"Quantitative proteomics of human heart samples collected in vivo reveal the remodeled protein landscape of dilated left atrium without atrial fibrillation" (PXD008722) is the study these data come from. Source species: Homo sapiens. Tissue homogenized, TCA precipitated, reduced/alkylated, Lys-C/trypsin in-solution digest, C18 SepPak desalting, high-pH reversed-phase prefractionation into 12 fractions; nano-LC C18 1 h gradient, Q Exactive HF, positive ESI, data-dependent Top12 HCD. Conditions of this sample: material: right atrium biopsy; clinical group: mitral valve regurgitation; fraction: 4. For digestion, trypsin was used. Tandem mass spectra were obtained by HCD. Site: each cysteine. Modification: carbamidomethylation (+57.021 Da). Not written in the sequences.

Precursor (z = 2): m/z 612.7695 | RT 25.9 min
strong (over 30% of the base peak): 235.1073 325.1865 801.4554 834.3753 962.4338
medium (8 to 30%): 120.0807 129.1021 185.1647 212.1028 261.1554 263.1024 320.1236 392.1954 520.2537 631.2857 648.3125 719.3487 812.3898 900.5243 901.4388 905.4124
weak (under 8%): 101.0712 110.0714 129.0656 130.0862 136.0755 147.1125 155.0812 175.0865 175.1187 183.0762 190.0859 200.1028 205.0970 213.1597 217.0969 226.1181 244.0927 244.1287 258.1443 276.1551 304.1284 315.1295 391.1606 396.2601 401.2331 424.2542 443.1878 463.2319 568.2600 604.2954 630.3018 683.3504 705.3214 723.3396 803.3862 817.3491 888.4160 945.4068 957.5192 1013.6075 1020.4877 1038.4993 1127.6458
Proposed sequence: DFGADAQGAMNK
Match probability: 0.99
Not ruled out: none in contention
Theoretical neutral mass: 1223.5241 Da
Error: +0.3 ppm
Explained intensity: 57%
Backbone bonds with an ion: 10 of 11
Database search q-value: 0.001
Specificity: one end was not made by the enzyme
Order taken from the database: D1-F2
Assigned peaks: 147.1125 is y1; 261.1554 is y2; 392.1954 is y3; 463.2319 is y4; 520.2537 is y5; 648.3125 is y6; 719.3487 is y7; 834.3753 is y8; 905.4124 is y9; 962.4338 is y10; 263.1024 is b2; 320.1236 is b3; 391.1606 is b4; 129.1021 is y1-H2O; 130.0862 is y1-NH3; 244.1287 is y2-NH3; 631.2857 is y6-NH3; 817.3491 is y8-NH3; 945.4068 is y10-NH3; 235.1073 is a2; 129.0656 is int. GA; 200.1028 is int. AQ; 205.0970 is int. FG; 244.0927 is int. GAD; 315.1295 is int. DAQ; 101.0712 is Imm-Q; 120.0807 is Imm-F